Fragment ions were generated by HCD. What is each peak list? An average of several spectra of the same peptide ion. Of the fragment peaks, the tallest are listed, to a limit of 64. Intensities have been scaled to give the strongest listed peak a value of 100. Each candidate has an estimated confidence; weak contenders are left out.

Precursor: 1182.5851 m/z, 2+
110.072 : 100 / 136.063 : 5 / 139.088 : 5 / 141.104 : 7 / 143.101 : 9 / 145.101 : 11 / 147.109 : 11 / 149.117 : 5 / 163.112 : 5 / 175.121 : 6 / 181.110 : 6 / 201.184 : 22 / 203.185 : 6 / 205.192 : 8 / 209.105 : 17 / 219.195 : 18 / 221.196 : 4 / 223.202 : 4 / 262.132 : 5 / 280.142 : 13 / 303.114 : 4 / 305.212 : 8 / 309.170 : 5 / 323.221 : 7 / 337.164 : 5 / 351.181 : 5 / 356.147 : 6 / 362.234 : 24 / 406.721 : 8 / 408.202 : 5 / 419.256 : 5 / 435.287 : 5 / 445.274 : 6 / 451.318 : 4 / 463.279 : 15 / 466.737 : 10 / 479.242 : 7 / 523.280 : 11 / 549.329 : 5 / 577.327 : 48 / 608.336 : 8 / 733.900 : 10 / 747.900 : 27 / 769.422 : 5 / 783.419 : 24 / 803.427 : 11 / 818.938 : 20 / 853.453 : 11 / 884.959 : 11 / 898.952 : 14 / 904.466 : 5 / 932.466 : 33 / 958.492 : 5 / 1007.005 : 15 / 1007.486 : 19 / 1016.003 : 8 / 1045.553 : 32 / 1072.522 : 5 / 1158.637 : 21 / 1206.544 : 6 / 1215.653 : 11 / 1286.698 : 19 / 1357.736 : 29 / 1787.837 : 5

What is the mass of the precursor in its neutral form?
2363.156 Da, obtained as 2 × (m/z − 1.00728).

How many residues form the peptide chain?
20 residues long.

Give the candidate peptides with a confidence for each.
[+304.2054]-GTNPEELIGAAHAAC[+57.0215]FSMAL - 99%

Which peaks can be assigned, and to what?
110.072: imm(H), 577.327: b3, 932.466: b6, 1045.553: b7, 1357.736: b11, 747.900: b12(2+), 783.419: b13(2+), 362.234: b1, 1158.637: b8, 818.938: b14(2+), 1007.486: b17-NH3(2+), 1286.698: b10, 209.105: int(AH), 1007.005: b17-H2O(2+), 463.279: b2, 898.952: b15(2+), 280.142: int(AAH), 803.427: b5, 1215.653: b9, 305.212: intact tag, 1016.003: b17(2+), 181.110: int(AH-CO), 445.274: b2-H2O, 356.147: int(PEE), 1206.544: y12, 549.329: a3, 337.164: int(GAAH), 351.181: int(AAHA), 904.466: a6, 1072.522: b18-H2O(2+), 435.287: a2, 1787.837: y17, 303.114: int(AAC[+57.0215])

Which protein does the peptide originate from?
Peroxiredoxin OsmC (osmC, P0C0L2), residues 45 to 64.

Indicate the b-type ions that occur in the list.
b1, b2, b3, b5, b6, b7, b8, b9, b10, b11, b12, b13, b14, b15 and b17.

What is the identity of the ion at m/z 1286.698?
m/z 1286.698 is assigned as b10, that is, the first 10 residues (GTNPEELIGA), charge 1+.